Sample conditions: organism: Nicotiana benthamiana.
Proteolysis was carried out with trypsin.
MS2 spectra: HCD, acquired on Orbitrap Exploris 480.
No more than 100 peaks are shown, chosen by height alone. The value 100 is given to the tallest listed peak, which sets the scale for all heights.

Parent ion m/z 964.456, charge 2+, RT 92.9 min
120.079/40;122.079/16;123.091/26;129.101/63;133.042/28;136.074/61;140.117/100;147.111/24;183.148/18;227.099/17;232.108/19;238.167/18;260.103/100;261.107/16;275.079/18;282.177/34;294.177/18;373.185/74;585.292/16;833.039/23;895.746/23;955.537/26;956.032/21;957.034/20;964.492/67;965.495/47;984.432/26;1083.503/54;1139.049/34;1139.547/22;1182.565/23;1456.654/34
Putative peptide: VC[+57.0215]LVC[+57.0215]NVVC[+57.0215]NSETVFK
How sure: 99%
Molecular formula: C81H134N22O26S3
Intensity explained: 45%
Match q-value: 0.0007
Order taken from the database: V1-C2, V4-N6, C9-V14
Ions assigned:
- imm F, 120.08
- y1-H2O, 129.10
- imm C(cam), 133.04
- y1, 147.11
- a2, 232.11
- b2, 260.10
- b2 M+1, 261.11
- int(C[+57.0215]N), 275.08
- y2, 294.18
- b3, 373.19
- y8, 984.43
- y9, 1083.50
- y10, 1182.57